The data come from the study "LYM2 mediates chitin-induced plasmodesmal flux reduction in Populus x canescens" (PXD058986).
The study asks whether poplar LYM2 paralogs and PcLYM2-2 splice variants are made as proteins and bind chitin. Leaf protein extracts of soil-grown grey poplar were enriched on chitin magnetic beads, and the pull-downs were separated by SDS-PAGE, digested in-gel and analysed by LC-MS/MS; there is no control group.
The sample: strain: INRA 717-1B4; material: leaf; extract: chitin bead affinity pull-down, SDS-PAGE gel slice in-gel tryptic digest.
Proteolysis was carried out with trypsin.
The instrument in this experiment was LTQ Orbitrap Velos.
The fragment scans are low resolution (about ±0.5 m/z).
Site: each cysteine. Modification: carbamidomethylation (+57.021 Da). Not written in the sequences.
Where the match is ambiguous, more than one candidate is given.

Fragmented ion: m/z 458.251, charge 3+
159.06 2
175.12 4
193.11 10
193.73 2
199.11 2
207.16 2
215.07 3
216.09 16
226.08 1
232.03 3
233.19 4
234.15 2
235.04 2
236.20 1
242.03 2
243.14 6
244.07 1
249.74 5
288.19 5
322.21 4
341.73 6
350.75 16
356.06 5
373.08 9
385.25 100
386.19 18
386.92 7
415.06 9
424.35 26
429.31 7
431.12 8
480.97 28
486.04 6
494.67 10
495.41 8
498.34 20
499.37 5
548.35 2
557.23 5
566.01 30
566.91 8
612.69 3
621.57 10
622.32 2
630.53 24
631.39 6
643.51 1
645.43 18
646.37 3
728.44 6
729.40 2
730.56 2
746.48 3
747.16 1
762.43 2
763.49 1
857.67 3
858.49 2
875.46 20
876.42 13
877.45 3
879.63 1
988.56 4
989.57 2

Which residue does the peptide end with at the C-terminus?
Arginine, written R.

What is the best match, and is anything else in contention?
IENHSFFLPIR
Assignment confidence: 99%

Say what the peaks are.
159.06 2 none
175.12 4 y1
193.11 10 y3++
193.73 2 none
199.11 2 none
207.16 2 none
215.07 3 a2
216.09 16 none
226.08 1 none
232.03 3 none
233.19 4 none
234.15 2 none
235.04 2 none
236.20 1 none
242.03 2 none
243.14 6 b2
244.07 1 none
249.74 5 y4++
288.19 5 y2
322.21 4 none
341.73 6 none
350.75 16 none
356.06 5 none
373.08 9 none
385.25 100 y3
386.19 18 y3 M+1
386.92 7 none
415.06 9 none
424.35 26 none
429.31 7 none
431.12 8 none
480.97 28 none
486.04 6 none
494.67 10 b8++
495.41 8 none
498.34 20 y4
499.37 5 y4 M+1
548.35 2 none
557.23 5 none
566.01 30 y9++
566.91 8 none
612.69 3 none
621.57 10 y10-H2O++
622.32 2 none
630.53 24 y10++
631.39 6 none
643.51 1 none
645.43 18 y5
646.37 3 y5 M+1
728.44 6 b6
729.40 2 b6 M+1
730.56 2 none
746.48 3 none
747.16 1 none
762.43 2 none
763.49 1 none
857.67 3 none
858.49 2 none
875.46 20 b7
876.42 13 b7 M+1
877.45 3 none
879.63 1 none
988.56 4 b8
989.57 2 b8 M+1

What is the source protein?
Uncharacterized protein (POPTR_008G100600v4, A0ACC0SKU4, Populus trichocarpa), residues 3544 to 3554 (not unique: other genes encoding it, 2).

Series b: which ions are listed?
b2, b6, b7 and b8.

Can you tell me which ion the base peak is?
The ion at m/z 385.25 is y3, corresponding to the last 3 residues (PIR), charge 1+.

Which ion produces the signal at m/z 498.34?
The peak at m/z 498.34 is y4: the last 4 residues (LPIR), charge 1+.